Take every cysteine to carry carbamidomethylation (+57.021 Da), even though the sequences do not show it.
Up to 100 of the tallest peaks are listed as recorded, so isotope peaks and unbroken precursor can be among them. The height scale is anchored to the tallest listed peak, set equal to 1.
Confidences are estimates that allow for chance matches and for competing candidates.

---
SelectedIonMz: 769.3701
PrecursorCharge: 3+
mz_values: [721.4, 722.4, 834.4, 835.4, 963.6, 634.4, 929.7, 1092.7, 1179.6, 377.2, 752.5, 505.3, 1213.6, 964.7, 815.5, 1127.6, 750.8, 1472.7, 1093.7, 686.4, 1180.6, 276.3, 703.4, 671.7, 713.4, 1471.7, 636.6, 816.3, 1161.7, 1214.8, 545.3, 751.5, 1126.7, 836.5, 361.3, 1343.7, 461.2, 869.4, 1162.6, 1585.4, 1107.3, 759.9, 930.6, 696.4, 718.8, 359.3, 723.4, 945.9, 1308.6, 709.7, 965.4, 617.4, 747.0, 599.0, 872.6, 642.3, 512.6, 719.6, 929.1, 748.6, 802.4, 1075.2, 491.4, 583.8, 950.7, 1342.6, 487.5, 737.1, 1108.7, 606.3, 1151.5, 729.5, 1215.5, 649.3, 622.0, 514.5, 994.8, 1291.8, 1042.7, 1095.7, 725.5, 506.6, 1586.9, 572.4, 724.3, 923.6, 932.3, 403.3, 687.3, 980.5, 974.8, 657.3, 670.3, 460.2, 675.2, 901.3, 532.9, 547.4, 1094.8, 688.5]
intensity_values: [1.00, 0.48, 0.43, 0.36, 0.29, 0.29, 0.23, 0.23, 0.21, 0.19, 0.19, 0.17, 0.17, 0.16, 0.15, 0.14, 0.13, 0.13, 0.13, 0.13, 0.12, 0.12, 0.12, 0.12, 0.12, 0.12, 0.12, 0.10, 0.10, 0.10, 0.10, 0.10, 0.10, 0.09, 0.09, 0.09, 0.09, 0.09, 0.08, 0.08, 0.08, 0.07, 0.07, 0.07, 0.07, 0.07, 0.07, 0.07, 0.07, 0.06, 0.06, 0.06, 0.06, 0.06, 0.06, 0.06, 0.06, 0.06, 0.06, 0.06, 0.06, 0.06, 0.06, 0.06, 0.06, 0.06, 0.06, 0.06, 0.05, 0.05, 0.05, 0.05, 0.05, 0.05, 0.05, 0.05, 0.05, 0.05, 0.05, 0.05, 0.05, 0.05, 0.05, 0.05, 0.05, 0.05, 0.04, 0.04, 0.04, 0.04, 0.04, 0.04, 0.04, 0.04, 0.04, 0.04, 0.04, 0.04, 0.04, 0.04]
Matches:
#1 TTRTPEEGGYSYEISEKTTR via the M+1 peak (0.99)
Modifications: none
Calculated monoisotopic mass: 2304.0870 Da
Protein match: Microtubule-associated protein 1B (Map1b, P14873)
Precursor neutral mass: 2305.088 Da (M+1 peak)
Residues whose order the peaks leave open: T1-T4, P5-E6, T19-R20
Peak assignments: 721.4 y6, 722.4 y6 iso1, 834.4 y7, 963.6 y8, 634.4 y5, 929.7 b9, 1092.7 b10, 1179.6 b11, 377.2 y3, 505.3 y4, 1213.6 y10, 964.7 y8 iso1, 815.5 b7, 1093.7 b10 iso1, 686.4 b6, 1180.6 b11 iso1, 276.3 y2, 703.4 y6-18, 1471.7 b13, 816.3 b7 iso1, 1214.8 y10 iso1, 1126.7 y9, 361.3 y6^2, 930.6 b9 iso1, 617.4 y5-17, 872.6 b8, 1342.6 b12, 923.6 y16^2, 687.3 b6 iso1, 460.2 b4

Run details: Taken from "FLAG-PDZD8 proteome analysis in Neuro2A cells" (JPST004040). Sample organism: Mus musculus. Recorded for this sample: strain: Neuro2A; material: cells; extract: anti-FLAG immunoprecipitate, SDS-PAGE gel. The peptides result from digestion with trypsin. Spectra were acquired on LTQ Orbitrap. Expect fragment mass errors of up to 0.5 m/z.